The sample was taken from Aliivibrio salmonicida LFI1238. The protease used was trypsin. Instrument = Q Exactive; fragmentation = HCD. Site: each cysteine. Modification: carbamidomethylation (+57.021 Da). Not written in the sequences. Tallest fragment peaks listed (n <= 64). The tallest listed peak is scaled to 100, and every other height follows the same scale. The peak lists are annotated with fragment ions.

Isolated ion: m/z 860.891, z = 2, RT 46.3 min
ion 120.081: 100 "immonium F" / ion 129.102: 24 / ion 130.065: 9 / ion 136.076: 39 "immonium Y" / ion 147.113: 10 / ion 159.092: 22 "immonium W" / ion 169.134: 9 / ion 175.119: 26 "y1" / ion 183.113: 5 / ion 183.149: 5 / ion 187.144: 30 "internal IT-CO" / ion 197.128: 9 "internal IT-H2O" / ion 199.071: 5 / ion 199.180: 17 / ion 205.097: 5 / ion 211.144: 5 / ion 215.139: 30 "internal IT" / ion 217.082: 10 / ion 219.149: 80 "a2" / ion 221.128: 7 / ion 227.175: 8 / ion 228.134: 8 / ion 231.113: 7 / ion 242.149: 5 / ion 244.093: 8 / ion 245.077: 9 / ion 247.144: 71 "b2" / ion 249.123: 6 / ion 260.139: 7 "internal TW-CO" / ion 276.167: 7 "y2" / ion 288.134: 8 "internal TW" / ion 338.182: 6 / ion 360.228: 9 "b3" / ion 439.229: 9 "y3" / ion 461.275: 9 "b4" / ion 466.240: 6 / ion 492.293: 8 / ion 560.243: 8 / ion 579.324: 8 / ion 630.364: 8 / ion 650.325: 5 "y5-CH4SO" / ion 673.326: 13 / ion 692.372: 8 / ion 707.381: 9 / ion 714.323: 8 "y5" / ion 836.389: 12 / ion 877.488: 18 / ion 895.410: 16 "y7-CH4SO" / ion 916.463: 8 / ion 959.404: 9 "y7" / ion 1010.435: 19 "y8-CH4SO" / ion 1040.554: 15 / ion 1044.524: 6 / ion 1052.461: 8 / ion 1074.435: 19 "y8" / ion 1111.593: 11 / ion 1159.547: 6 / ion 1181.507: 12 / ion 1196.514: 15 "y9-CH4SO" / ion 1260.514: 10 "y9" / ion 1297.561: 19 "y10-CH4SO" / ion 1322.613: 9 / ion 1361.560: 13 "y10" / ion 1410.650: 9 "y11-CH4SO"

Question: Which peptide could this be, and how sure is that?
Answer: FVITWDNMQM(ox)YTR, 0.90; or FVITWDNM(ox)QMYTR, 0.05
The doubt is over which residue is modified.
Probable second peptide in the scan: RSDNSLYSEEFATFGADEVYDQSHAEGFIR/4 at m/z 860.89, with y4 492.293, b5 560.243, b6 673.326, y6 692.372, b7 836.389, y8 916.463, y9 1044.524, b9 1052.461, y10 1159.547, b10 1181.507, y11 1322.613